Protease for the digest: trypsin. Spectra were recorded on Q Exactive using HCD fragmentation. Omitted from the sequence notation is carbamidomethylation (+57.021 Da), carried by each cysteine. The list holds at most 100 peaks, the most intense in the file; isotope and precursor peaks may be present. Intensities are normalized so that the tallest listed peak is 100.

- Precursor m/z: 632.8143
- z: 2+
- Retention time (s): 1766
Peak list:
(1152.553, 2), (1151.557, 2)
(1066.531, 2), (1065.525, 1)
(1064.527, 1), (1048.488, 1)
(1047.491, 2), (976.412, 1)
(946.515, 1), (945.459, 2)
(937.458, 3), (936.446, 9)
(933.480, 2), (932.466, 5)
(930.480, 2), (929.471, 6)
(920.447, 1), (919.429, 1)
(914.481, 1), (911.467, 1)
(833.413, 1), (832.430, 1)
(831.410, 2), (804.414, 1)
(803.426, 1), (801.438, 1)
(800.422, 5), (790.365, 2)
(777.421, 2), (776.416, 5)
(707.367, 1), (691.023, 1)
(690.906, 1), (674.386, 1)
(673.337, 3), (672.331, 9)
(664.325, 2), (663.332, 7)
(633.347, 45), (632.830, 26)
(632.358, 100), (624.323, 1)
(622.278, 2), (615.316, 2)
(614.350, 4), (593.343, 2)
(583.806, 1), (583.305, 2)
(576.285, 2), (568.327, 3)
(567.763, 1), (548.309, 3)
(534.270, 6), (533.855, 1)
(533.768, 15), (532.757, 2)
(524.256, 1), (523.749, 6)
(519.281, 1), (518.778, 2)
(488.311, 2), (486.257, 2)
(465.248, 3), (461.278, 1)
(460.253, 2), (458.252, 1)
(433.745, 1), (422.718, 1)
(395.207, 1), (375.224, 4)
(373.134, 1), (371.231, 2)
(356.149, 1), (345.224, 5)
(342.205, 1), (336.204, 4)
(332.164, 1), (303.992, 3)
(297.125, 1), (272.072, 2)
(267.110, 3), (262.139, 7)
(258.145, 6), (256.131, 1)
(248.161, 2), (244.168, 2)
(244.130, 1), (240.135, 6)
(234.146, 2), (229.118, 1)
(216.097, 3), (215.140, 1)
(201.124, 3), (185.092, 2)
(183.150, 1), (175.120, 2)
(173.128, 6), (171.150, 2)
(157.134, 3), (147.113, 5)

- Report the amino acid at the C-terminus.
  K, that is, lysine.

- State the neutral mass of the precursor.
  Take the m/z, subtract 1.00728, multiply what remains by 2, and you get 1263.614 Da.

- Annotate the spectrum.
    147.113 y1 +K
  461.278 y4 +SQV
  548.309 y5 +S
  663.332 y6 +D
  776.416 y7 +L
  936.446 y8 +C
  532.757 y9^2 +Q
  201.124 b2 +LS
  919.429 y8-NH3
  1047.491 y9-NH3
  523.749 y9-H2O^2
  567.763 y10-NH3^2
  173.128 a2
  777.421 y7+i
  1048.488 y9-NH3+i

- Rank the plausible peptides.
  {"LSQCLDSSQVK": "99%"}

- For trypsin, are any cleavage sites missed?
  There are none.

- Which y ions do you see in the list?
  y1, y4, y5, y6, y7, y8 and y9.

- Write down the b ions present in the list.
  b2.

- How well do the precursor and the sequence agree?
  The theoretical m/z is 632.8137, which gives an error of +0.9 ppm.